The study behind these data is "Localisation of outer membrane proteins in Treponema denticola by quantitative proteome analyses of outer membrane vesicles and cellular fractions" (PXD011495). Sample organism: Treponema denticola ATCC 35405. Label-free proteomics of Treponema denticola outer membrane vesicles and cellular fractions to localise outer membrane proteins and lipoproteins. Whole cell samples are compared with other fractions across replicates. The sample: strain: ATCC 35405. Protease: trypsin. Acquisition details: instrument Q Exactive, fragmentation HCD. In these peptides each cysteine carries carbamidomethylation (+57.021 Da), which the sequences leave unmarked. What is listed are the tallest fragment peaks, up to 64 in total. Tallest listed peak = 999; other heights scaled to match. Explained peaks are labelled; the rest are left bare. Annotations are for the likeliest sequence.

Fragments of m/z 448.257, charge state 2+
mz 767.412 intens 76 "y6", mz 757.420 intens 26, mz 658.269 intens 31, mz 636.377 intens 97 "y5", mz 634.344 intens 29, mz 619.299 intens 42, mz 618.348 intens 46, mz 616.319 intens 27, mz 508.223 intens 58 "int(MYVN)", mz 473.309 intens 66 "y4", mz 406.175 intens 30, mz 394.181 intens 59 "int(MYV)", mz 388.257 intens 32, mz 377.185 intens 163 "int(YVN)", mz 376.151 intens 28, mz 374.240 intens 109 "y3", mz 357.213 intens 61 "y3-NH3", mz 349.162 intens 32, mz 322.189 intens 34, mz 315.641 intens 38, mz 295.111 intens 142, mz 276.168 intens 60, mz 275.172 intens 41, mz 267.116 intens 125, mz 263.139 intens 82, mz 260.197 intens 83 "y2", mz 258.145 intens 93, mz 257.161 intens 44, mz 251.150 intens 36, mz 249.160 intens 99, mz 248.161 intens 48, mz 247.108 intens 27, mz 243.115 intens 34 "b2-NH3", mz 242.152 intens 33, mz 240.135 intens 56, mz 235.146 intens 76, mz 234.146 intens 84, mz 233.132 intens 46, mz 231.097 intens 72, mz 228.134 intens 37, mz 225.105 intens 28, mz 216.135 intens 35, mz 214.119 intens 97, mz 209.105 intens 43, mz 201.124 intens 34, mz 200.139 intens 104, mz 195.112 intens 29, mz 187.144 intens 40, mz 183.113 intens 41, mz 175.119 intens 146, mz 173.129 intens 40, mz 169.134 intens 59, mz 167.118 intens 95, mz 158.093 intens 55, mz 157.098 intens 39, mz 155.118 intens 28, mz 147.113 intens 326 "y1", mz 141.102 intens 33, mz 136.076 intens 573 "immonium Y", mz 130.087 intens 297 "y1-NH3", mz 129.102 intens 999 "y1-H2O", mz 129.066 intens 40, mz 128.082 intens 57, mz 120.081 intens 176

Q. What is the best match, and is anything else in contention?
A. KMYVNIK
Estimated probability: 99%
Alternative assignments: none

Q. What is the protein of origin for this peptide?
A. SH3b domain-containing protein (TDE_0409, Q73QN4), residues 27 to 33.